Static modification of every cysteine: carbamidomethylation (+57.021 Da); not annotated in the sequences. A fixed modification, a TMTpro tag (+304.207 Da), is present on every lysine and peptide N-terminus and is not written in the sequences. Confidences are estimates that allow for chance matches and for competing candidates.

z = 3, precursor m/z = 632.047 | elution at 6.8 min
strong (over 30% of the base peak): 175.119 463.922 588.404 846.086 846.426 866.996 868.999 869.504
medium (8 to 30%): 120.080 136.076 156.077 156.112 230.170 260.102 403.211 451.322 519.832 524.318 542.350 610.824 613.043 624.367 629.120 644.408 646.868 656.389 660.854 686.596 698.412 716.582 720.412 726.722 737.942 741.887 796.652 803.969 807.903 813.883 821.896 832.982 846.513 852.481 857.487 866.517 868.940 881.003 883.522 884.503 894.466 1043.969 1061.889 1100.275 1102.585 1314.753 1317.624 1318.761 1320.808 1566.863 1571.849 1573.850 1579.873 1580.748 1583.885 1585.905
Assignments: 175.12 -> y1; 644.41 -> y6; 737.94 -> y11^2+; 519.83 -> b4^2+; 803.97 -> b10^2+
Matches:
#1 DVSKPDLTAALR - low
Precursor neutral mass: 1893.119 Da

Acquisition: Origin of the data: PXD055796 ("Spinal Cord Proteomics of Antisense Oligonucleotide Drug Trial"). The biological source of the sample is Homo sapiens. The sample: run type: fraction series; material: spinal cord tissue; extract: high-pH reversed-phase peptide fraction; fraction: 05. Digested with trypsin. Acquired on Orbitrap Astral with HCD.